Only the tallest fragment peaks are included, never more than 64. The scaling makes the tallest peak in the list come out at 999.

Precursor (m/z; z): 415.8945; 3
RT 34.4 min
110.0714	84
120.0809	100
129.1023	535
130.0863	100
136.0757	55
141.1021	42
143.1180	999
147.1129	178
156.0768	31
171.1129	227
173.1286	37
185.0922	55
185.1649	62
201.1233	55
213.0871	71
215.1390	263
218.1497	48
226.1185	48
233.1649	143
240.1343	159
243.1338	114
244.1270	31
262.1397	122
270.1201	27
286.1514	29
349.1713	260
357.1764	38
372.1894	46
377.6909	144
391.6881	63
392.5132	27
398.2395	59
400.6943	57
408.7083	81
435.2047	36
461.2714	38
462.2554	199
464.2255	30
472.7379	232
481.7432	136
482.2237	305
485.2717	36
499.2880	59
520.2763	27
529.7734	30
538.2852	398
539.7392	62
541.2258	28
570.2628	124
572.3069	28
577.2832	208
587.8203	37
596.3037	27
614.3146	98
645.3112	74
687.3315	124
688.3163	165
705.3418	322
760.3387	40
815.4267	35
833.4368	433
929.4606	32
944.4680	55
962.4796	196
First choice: AVLEKQDISDK, confident
Mods: none
Molecular formula: C53H92N14O20
Error: +0.4 ppm
Backbone bonds with an ion: 10 of 10
Protein's organism: Homo sapiens
Order taken from the database: none
Labelled peaks:
* 147.1129 = y1
* 262.1397 = y2
* 349.1713 = y3
* 462.2554 = y4
* 577.2832 = y5
* 705.3418 = y6
* 833.4368 = y7
* 962.4796 = y8
* 481.7432 = y8++
* 538.2852 = y9++
* 587.8203 = y10++
* 171.1129 = b2
* 129.1023 = y1-H2O
* 130.0863 = y1-NH3
* 244.1270 = y2-H2O
* 687.3315 = y6-H2O
* 688.3163 = y6-NH3
* 815.4267 = y7-H2O
* 408.7083 = y7-NH3++
* 944.4680 = y8-H2O
* 472.7379 = y8-H2O++
* 529.7734 = y9-NH3++
* 143.1180 = a2
* 173.1286 = int(IS-CO)
* 201.1233 = int(IS)
* 215.1390 = int(LE-CO)
* 243.1338 = int(LE)
* 357.1764 = int(QDI)
* 372.1894 = int(KQD)
* 485.2717 = int(KQDI)
* 499.2880 = int(LEKQ)

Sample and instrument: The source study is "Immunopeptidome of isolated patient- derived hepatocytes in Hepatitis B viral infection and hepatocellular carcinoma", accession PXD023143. Source organism: Homo sapiens. The sample: extract: HLA-I bound peptides (immunoprecipitation). The analysis was done without digesting the sample with a protease. Instrument: Orbitrap Fusion Lumos, HCD.